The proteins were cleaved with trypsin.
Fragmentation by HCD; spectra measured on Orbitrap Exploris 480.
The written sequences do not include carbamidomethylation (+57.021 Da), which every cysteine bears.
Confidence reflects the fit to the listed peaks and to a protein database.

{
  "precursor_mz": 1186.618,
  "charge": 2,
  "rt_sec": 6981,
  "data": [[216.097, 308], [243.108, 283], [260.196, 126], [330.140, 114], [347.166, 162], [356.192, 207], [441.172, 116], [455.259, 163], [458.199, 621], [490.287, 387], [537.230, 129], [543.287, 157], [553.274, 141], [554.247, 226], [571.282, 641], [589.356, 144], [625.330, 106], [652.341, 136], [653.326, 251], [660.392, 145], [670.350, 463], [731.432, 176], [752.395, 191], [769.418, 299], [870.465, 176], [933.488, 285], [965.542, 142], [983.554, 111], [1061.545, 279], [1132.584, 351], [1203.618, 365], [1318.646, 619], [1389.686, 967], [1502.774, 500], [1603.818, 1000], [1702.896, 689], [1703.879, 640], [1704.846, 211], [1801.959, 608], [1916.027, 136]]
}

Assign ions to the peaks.
y2 +LK 260.196; y4 +TE 490.287; y5 +V 589.356; y6 +A 660.392; y7 +A 731.432; y9 +SD 933.488; y10 +Q 1061.545; y11 +A 1132.584; y12 +A 1203.618; y13 +D 1318.646; y14 +A 1389.686; y15 +L 1502.774; y16 +T 1603.818; y17 +V 1702.896; y18 +V 1801.959; b2 +SQ 216.097; b3 +N 330.140; b4 +Q 458.199; b5 +I 571.282; b6 +V 670.350; b7 +V 769.418; b8 +T 870.465; b9 +L 983.554; b4-NH3 441.172; b5-H2O 553.274; b6-H2O 652.341; b6-NH3 653.326; b7-NH3 752.395; b9-H2O 965.542; a5 543.287; int QN 243.108; int NQI 356.192; int NQIV 455.259

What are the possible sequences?
SQNQIVVTLADAAQSDAAVTELK, 0.99